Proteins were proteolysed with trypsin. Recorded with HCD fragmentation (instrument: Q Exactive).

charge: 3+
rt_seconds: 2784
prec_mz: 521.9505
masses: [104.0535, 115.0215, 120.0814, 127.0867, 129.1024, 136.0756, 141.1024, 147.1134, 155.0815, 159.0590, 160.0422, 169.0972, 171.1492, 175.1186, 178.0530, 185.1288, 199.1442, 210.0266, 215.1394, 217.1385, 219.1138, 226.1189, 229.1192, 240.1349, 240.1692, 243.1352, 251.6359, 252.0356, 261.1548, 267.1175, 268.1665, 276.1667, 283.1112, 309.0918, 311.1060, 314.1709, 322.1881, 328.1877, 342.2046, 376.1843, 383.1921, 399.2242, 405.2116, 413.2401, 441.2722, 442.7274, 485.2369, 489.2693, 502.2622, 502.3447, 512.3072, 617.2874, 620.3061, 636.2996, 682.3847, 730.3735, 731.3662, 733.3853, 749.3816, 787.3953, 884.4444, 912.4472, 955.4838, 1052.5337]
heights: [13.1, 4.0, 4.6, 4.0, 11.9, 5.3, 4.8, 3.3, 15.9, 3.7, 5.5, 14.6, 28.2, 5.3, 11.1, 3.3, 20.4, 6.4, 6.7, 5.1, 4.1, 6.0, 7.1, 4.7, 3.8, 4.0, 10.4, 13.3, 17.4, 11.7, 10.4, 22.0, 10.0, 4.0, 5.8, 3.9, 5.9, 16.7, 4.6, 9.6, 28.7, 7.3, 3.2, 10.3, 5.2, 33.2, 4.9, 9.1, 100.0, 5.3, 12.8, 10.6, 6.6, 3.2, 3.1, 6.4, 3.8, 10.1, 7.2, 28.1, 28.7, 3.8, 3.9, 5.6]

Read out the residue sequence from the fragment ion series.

Precursor record: m/z 521.9505 | charge 3+ | neutral mass 1562.830 Da.

Stepping through the y ions from the C-terminus, beginning from water plus a proton (19.018):
y1 175.1186: +156.1008 = R
y2 276.1667: +101.0481 = T
y3 405.2116: +129.0449 = E
y4 502.2622: +97.0506 = P
y5 617.2874: +115.0252 = D
y6 730.3735: +113.0861 = L/I
y7 787.3953: +57.0218 = G
y8 884.4444: +97.0491 = P
y9 955.4838: +71.0394 = A
y10 1052.5337: +97.0499 = P
Step from the last y ion to MH+: 511.30 = a gap (residues unknown)

Reading the b ions from the N-terminus, with a proton (1.007) as the start:
b2 199.1442: +198.1369 = a gap consistent with V + V
b3 328.1877: +129.0435 = E
b4 441.2722: +113.0845 = L/I
b5 512.3072: +71.0350 = A

Partial sequence: <gap 198.1369>ELAPAPGLDPETR. L = Leu or Ile.

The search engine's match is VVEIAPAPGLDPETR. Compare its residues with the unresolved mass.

198.1369 Da is VV, whose residues add up to 198.137.
Peptide mass: 1562.830 Da (calculated).

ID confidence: 0.99
Ion assignments: y4 502.2622, y8^2 442.7274, y8 884.4444, internal PGLD 383.1921, a2 171.1492, y7 787.3953, y2 276.1667, b2 199.1442, b3 328.1877, internal PG 155.0815, internal AP 169.0972, b5 512.3072, y5 617.2874, y4^2 251.6359, internal PGL 268.1665, internal VEIA 413.2401, internal VE 229.1192, internal EI-CO 215.1394, y6 730.3735, internal APG 226.1189, y10 1052.5337, y1 175.1186, b4 441.2722, y4-NH3 485.2369, internal AP-CO 141.1024, internal APA 240.1349, internal VEI 342.2046, internal EI 243.1352, internal PG-CO 127.0867, internal EIA 314.1709, y9 955.4838, internal IA 185.1288, y3 405.2116